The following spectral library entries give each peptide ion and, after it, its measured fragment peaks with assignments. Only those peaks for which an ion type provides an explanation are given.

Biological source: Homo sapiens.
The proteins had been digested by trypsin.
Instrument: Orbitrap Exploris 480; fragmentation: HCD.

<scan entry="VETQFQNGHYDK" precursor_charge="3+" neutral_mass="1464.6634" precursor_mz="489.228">
<mz_values>120.081 129.102 147.113 201.123 229.118 377.180 506.221 521.238 559.752 560.249 562.260 619.284 733.325 844.363 991.426 1008.454</mz_values>
<intensity_values>38 85 44 100 55 10 12 16 9 15 15 18 37 29 9 42</intensity_values>
<ion>"immonium F" "y1-H2O" "y1" "a2" "b2" "internal TQF" "internal ETQF" "b9^2" "y9-H2O^2" "y9-NH3^2" "y4" "y5" "y6" "y7-NH3" "y8-NH3" "y8"</ion>
</scan>
Probability: 99%

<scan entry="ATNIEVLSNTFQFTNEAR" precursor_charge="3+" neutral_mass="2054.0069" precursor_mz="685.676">
<mz_values>120.081 173.092 175.119 200.139 201.124 228.134 246.157 269.125 287.135 303.132 357.178 372.225 375.200 400.220 424.207 456.245 489.242 529.261 590.290 628.329 737.358 741.416 847.406 848.390 865.417 1012.487 1025.528 1113.534 1210.555 1296.607 1314.611</mz_values>
<intensity_values>100 12 28 16 13 10 21 11 18 5 9 8 5 5 9 6 17 6 40 9 62 5 7 16 56 17 3 8 4 4 4</intensity_values>
<ion>"immonium F" "b2" "y1" "internal NI-CO" "internal LS" "internal NI" "y2" "b3-H2O" "b3" "internal SNT" "internal NIE" "a4" "y3" "b4" "y7-H2O^2" "internal NIEV" "y4" "b5" "y5" "b6" "y6" "b7" "y7-H2O" "y7-NH3" "y7" "y8" "b10-H2O" "y9" "y10-NH3" "y11-H2O" "y11"</ion>
</scan>
Probability: 99%

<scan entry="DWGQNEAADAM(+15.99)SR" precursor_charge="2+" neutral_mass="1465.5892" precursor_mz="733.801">
<mz_values>175.120 262.153 274.118 284.105 302.114 315.132 416.225 480.223 531.253 595.252 602.289 666.290 673.327 737.323 802.374 866.369 916.411 980.410 1101.492 1165.496</mz_values>
<intensity_values>27 13 100 20 56 13 24 37 18 31 27 69 50 80 32 24 61 52 53 35</intensity_values>
<ion>"y1" "y2" "a2" "b2-H2O" "b2" "internal NEA" "y4-CH4SO" "y4" "y5-CH4SO" "y5" "y6-CH4SO" "y6" "y7-CH4SO" "y7" "y8-CH4SO" "y8" "y9-CH4SO" "y9" "y11-CH4SO" "y11"</ion>
</scan>
Probability: 99%

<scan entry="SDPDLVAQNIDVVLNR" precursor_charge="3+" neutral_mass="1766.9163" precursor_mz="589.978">
<mz_values>175.071 175.119 200.103 203.066 213.087 289.161 314.146 314.170 326.171 343.161 385.219 402.246 425.239 496.275 501.314 528.230 600.382 609.286 624.335 627.298 715.409 826.399 828.492 940.435 942.537 1070.593 1124.614 1141.627 1240.701</mz_values>
<intensity_values>12 18 13 14 38 11 8 4 32 3 7 28 18 8 49 19 42 6 7 14 100 3 13 4 20 4 2 8 2</intensity_values>
<ion>"a2" "y1" "internal AQ" "b2" "internal DP" "y2" "internal AQN" "internal DVV" "internal PDL" "internal NID" "y3-NH3" "y3" "internal PDLV" "internal PDLVA" "y4" "b5" "y5" "b6-H2O" "internal PDLVAQ" "b6" "y6" "b8" "y7" "b9" "y8" "y9" "y10-NH3" "y10" "y11"</ion>
</scan>
Probability: 99%

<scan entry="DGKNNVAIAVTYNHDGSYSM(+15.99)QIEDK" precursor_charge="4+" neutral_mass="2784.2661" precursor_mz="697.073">
<mz_values>129.102 136.076 147.113 157.133 185.128 262.139 314.656 350.174 373.171 391.182 406.716 415.194 442.235 504.266 512.208 529.237 628.305 682.315 699.342 713.299 779.363 812.425 851.852 870.375 883.461 902.378 955.431 987.430 1011.973 1043.972 1109.511 1173.507 1224.539 1288.533 1361.599 1425.600 1539.636</mz_values>
<intensity_values>31 25 27 21 26 30 31 28 18 24 13 5 9 19 11 58 40 23 100 14 7 23 15 20 17 50 27 35 11 16 10 15 10 14 6 9 6</intensity_values>
<ion>"y1-H2O" "immonium Y" "y1" "internal AI-CO" "internal AI" "y2" "b6^2" "b7^2" "y3-H2O" "y3" "b8^2" "b4" "b9^2" "y4" "b5-NH3" "b5" "b6" "b7-NH3" "b7" "y12^2" "y6" "b8" "y14^2" "y15-CH4SO^2" "b9" "y15^2" "y17-CH4SO^2" "y17^2" "y18-CH4SO^2" "y18^2" "y10-CH4SO" "y10" "y11-CH4SO" "y11" "y12-CH4SO" "y12" "y13"</ion>
</scan>
Probability: 99%